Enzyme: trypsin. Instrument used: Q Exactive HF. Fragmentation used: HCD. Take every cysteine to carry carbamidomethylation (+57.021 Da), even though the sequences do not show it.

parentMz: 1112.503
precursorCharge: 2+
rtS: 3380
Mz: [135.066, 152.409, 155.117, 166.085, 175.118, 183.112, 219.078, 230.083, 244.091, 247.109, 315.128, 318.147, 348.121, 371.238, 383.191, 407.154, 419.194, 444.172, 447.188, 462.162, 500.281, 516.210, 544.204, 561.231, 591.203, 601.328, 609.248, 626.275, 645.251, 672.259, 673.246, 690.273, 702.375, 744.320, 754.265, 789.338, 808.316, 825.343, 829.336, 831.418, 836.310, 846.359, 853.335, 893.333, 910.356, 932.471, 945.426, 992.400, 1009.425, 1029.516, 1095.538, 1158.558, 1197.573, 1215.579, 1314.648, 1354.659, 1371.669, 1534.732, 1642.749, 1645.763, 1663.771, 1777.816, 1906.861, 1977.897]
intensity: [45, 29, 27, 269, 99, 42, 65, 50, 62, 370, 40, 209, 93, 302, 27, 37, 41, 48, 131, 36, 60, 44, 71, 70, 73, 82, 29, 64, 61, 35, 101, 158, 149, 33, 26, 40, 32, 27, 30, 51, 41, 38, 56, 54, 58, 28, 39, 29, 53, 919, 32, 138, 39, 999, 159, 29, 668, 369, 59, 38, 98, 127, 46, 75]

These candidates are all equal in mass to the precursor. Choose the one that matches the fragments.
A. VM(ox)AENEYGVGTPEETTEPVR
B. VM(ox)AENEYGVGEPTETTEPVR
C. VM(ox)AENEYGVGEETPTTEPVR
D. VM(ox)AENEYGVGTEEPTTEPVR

B

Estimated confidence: almost certain, 99%
Annotation:
1215.579	y_11
1029.516	y_9
1371.669	y_13
247.109	b_2
1534.732	y_14
371.238	y_3
318.147	b_3
1314.648	y_12
690.273	b_6
702.375	y_6
1158.558	y_10
447.188	b_4
1777.816	y_16
673.246	b_6-NH3
175.118	y_1
1663.771	y_15
348.121	internal M(ox)AE
601.328	y_5
1977.897	y_18
544.204	b_5-NH3
561.231	b_5
219.078	internal M(ox)A
626.275	b_6-CH4SO
244.091	internal EN
500.281	y_4
910.356	b_8
853.335	b_7
893.333	b_8-NH3
1009.425	b_9
831.418	y_7
444.172	internal AENE
1906.861	y_17
183.112	b_2-CH4SO
419.194	a_4
836.310	b_7-NH3
315.128	internal AEN
789.338	b_7-CH4SO
945.426	y_17-NH3^2
1197.573	y_11-H2O
846.359	b_8-CH4SO
1645.763	y_15-H2O
407.154	internal NEY
462.162	internal M(ox)AEN
672.259	b_6-H2O
992.400	b_9-NH3
932.471	y_8
383.191	b_4-CH4SO
825.343	a_7